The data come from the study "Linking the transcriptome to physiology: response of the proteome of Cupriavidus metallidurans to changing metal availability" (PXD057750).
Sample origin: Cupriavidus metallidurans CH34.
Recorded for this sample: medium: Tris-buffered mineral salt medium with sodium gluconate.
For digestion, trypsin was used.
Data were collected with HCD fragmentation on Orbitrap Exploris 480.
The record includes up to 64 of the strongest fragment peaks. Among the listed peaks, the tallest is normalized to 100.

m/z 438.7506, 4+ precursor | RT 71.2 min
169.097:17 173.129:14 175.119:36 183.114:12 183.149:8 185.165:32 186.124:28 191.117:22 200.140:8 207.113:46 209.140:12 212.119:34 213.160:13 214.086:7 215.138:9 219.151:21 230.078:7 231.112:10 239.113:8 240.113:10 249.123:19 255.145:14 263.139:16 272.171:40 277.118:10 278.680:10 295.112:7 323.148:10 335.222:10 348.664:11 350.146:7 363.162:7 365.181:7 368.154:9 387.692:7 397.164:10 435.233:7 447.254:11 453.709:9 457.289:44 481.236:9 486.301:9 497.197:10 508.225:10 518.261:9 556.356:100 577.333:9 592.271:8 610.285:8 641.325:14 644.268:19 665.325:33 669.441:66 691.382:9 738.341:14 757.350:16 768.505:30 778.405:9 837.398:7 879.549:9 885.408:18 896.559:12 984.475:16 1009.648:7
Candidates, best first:
1. VFETHEIQVLVK[+57.0215]PR	high, 90%
Formula: C80H130N22O22 | Precursor mass error: +0.2 ppm | Intensity explained: 53% | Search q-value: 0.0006 | Source protein: Uncharacterized protein (Rmet_1021, Q1LPL9) | Location: 11-24 | Protein's organism: Cupriavidus metallidurans | Observed mass: 1750.973 Da | Stretches of unproven order: V1-E6
Marked peaks: [(556.356, "y4"), (669.441, "y5"), (457.289, "y3"), (272.171, "y2"), (175.119, "y1"), (185.165, "internal-VL-CO"), (768.505, "y6"), (186.124, "y4^3+"), (219.151, "a2"), (249.123, "internal-FE-CO"), (984.475, "b8"), (255.145, "y2-NH3"), (213.160, "internal-VL"), (896.559, "y7"), (277.118, "internal-FE"), (335.222, "y5^2+"), (497.197, "internal-ETHE"), (278.680, "y4^2+"), (368.154, "internal-ETH"), (481.236, "internal-THEI"), (879.549, "y7-NH3"), (239.113, "internal-TH"), (350.146, "internal-ETH-H2O"), (363.162, "b6-H2O^2+"), (1009.648, "y8")]